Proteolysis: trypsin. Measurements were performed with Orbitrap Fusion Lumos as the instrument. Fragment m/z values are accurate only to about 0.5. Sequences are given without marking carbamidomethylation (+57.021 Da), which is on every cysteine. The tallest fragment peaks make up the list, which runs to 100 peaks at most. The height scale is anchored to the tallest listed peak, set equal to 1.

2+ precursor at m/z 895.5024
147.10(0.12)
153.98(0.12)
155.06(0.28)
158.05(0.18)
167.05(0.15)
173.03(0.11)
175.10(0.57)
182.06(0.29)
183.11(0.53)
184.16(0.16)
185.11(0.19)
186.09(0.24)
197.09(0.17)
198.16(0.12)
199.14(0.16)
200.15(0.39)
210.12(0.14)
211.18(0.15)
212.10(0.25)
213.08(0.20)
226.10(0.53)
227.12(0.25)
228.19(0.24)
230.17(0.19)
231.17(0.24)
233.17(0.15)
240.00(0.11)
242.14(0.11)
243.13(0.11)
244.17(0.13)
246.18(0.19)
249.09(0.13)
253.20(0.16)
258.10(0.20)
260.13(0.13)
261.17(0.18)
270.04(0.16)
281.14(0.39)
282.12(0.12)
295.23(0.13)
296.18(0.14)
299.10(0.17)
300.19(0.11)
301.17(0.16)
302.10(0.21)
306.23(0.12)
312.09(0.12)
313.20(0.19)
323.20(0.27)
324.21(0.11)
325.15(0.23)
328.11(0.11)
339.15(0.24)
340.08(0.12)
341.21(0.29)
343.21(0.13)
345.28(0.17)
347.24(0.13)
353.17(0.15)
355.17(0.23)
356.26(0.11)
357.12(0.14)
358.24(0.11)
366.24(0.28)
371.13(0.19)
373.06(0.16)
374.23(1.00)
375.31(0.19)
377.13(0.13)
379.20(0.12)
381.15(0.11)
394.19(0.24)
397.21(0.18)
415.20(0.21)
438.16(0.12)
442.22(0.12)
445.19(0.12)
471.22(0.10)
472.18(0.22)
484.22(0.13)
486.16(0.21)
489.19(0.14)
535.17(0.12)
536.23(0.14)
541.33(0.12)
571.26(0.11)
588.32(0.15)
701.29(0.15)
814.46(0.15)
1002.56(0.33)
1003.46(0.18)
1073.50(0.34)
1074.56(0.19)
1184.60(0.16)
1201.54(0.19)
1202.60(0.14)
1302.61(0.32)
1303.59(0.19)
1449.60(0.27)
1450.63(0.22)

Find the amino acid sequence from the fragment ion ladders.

Given a precursor m/z of 895.5024 and a charge of 2+, the neutral mass equals 1788.990 Da.

Reading from the C-terminal end, the y series starts at water plus a proton (19.018):
y1 175.10: +156.08 = R
y2 246.18: +71.08 = A
y3 374.23: +128.05 = K/Q
y4 489.19: +114.96 = D
y5 588.32: +99.13 = V
y6 701.29: +112.97 = L/I
y7 814.46: +113.17 = L/I
y9 1002.56: +188.10 = perhaps G + M, or S + T (order unknown)
y10 1073.50: +70.94 = A
y11 1201.54: +128.04 = K/Q
y12 1302.61: +101.07 = T
y13 1449.60: +146.99 = F
Step from the final y ion to the whole peptide (MH+): 340.40 = a gap that this step does not resolve

b ladder from the N-terminus, baseline proton = 1.007:
b2 228.19: +227.18 = perhaps A + R, or K/Q + V, or L/I + N (order unknown)
b3 341.21: +113.02 = L/I

Putting the steps together: <227.18>LFT(K/Q)A<188.10>LLVD(K/Q)AR. This is not a full sequence. Any L could be I.

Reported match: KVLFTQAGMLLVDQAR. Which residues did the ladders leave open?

The gap of 227.18 is KV, calculated 227.163.
The gap of 188.10 is GM, calculated 188.062.
Total: 1788.992 Da calculated, 1788.990 Da from the precursor.

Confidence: 0.99
Labelled peaks: 374.23 = y3, 175.10 = y1, 200.15 = a2, 1073.50 = y10, 1002.56 = y9, 1302.61 = y12, 341.21 = b3, 1449.60 = y13, 323.20 = b3-18, 228.19 = b2, 472.18 = y4-17, 1450.63 = y13 M+1, 313.20 = a3, 1303.59 = y12 M+1, 375.31 = y3 M+1, 1074.56 = y10 M+1, 246.18 = y2, 1201.54 = y11, 1003.46 = y9 M+1, 158.05 = y1-17, 1184.60 = y11-17 or b11-18, 701.29 = y6, 814.46 = y7, 211.18 = b2-17, 588.32 = y5, 489.19 = y4, 210.12 = b2-18, 357.12 = y3-17, 571.26 = y5-17 or b5-18, 471.22 = b4-17 or y4-18